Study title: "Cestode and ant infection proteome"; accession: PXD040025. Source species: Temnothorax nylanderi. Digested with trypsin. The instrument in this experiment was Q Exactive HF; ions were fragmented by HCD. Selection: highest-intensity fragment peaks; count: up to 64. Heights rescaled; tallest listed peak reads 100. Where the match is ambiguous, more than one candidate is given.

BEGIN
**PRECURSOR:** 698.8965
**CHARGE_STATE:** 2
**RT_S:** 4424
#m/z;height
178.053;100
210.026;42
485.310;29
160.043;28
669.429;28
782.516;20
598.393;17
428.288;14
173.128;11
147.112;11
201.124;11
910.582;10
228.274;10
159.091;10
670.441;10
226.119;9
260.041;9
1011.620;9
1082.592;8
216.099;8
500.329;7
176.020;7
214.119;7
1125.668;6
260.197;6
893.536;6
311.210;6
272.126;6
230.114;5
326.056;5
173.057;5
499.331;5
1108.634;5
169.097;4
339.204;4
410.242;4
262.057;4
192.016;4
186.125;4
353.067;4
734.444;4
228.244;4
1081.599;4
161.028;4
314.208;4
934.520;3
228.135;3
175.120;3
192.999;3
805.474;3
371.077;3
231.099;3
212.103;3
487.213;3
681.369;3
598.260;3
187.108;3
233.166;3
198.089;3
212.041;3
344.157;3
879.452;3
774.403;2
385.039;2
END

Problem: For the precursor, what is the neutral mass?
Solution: 1395.778 Da, found by subtracting 1.00728 from the m/z and multiplying the difference by 2.

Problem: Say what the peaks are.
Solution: 147.112 y1 +K, 260.197 y2 +I, 428.288 y4 +PA, 485.310 y5 +G, 598.393 y6 +L, 669.429 y7 +A, 782.516 y8 +I, 910.582 y9 +Q, 1011.620 y10 +T, 1125.668 y11 +N, 173.057 b2 +GD, 272.126 b3 +V, 487.213 b5 +NT, 314.208 y3-NH3, 893.536 y9-NH3, 1108.634 y11-NH3, 226.119 int. GPA, 339.204 int. ALGP, 344.157 int. NTQ

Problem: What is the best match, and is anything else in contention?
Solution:
  GDVNTQIALGPAIK (almost certain)